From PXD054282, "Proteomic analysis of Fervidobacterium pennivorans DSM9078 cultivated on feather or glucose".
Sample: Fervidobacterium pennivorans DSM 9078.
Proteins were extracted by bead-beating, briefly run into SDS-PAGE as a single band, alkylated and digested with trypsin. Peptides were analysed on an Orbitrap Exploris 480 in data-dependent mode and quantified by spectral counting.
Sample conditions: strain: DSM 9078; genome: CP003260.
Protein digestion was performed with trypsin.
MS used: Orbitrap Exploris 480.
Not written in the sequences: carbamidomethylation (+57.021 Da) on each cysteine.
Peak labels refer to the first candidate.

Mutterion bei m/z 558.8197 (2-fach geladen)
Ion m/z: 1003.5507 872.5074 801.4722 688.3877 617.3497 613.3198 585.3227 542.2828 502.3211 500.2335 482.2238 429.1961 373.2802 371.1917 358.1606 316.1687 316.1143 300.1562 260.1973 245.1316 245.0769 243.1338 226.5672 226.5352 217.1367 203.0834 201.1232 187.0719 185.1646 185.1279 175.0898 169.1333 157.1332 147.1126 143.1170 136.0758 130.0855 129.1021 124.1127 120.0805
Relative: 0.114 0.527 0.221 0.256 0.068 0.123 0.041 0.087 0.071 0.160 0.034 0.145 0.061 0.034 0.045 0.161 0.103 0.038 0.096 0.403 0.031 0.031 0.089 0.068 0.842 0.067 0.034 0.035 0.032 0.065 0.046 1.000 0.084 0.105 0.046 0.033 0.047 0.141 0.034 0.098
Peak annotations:
y1-H2O: 129.1021
y1-NH3: 130.0855
y1: 147.1126
int. AL-CO: 157.1332
int. MA-CO: 175.0898
int. AL: 185.1279
int. AD: 187.0719
int. MA: 203.0834
a2: 217.1367
int. EI: 243.1338
int. DE: 245.0769
b2: 245.1316
y2: 260.1973
int. LAD: 300.1562
int. ADE: 316.1143
b3: 316.1687
int. DEI: 358.1606
int. ALAD: 371.1917
y3: 373.2802
int. LADE: 429.1961
y4: 502.3211
y5: 617.3497
y6: 688.3877
y7: 801.4722
y8: 872.5074
y9: 1003.5507
Rank 1: LMALADEIIK (confident)
Mods: none | Calculated monoisotopic mass: 1115.6260 Da | Explained intensity: 67% | Bond coverage: 9 of 9 | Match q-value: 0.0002 | Protein match: Thymidine kinase (tdk, H9UC68) | Position in protein: 131-140 | Observed mass: 1115.625 Da